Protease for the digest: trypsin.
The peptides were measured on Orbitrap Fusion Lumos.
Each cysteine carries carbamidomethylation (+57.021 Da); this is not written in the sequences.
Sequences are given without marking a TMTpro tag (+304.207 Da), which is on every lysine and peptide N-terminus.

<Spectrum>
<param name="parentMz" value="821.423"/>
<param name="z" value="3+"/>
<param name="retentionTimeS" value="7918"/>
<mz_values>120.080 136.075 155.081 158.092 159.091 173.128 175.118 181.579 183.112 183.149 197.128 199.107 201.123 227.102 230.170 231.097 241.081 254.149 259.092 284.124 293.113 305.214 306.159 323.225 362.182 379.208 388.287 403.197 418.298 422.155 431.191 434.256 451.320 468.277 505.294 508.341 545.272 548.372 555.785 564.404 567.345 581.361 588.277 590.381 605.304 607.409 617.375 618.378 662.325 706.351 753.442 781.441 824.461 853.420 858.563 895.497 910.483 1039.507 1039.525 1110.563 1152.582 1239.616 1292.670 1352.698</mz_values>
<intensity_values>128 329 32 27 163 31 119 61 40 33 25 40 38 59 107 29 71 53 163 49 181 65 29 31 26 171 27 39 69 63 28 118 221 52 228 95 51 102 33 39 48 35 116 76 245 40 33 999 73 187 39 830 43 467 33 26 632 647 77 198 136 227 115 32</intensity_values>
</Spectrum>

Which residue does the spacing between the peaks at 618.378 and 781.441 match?
Between the peaks lies a gap of 163.063, matching tyrosine (Y), for which the residue mass is 163.063.

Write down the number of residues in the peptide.
18 residues long.

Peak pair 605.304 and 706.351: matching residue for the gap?
Delta = 101.047; match: threonine (T) (residue mass 101.048).

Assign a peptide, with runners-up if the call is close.
EALYEEALSLWFTPEGFR, 0.99

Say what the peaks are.
175.118 y1, 379.208 y3, 605.304 y5, 706.351 y6, 853.420 y7, 1039.507 y8, 1152.582 y9, 1239.616 y10, 1352.698 y11, 434.256 b1, 505.294 b2, 618.378 b3, 781.441 b4, 910.483 b5, 1039.525 b6, 1110.563 b7, 158.092 y1-NH3, 362.182 y3-NH3, 588.277 y5-NH3, 1292.670 b9-H2O, 590.381 a3, 753.442 a4, 173.128 internal-LS-CO, 183.112 internal-LS-H2O, 199.107 internal-TP, 201.123 internal-LS, 227.102 internal-PE, 231.097 internal-EE-CO, 241.081 internal-EE-H2O, 259.092 internal-EE, 284.124 internal-PEG, 293.113 internal-YE, 422.155 internal-YEE, 431.191 internal-PEGF, 120.080 Imm-F, 136.075 Imm-Y, 159.091 Imm-W, 305.214 whole tag

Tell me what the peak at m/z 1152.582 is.
For m/z 1152.582, the assignment is y9: the last 9 residues (LWFTPEGFR), charge 1+.